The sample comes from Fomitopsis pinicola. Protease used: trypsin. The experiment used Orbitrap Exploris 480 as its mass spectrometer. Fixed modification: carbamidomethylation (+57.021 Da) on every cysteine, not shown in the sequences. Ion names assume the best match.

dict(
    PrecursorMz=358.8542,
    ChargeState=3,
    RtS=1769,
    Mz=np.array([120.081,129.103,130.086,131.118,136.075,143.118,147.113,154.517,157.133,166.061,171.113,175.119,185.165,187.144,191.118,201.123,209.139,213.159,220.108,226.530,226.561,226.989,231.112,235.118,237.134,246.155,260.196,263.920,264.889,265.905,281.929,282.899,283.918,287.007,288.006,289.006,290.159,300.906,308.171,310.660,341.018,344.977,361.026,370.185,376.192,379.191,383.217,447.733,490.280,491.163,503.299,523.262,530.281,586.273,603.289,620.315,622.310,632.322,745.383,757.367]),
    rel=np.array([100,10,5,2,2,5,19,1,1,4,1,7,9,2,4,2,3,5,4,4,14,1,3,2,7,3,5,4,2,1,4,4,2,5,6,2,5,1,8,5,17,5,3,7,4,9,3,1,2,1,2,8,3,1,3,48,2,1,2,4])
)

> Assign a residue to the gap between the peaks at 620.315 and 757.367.
Gap 137.052: histidine (H), residue mass 137.059.

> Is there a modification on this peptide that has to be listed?
No.

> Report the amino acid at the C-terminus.
R, arginine.

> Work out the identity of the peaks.
m/z 175.119: y(1)
m/z 376.192: y(3)
m/z 523.262: y(4)
m/z 620.315: y(5)
m/z 310.660: y(5)++
m/z 757.367: y(6)
m/z 379.191: y(6)++
m/z 603.289: y(5)-NH3
m/z 370.185: y(6)-H2O++
m/z 191.118: a(2)
m/z 143.118: internal AV-CO
m/z 171.113: internal AV
m/z 209.139: internal VH-CO
m/z 235.118: internal HP
m/z 237.134: internal VH
m/z 308.171: internal AVH
m/z 120.081: imm F

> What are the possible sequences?
FAVHPFNSR, probability 99%

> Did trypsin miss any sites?
Zero missed sites.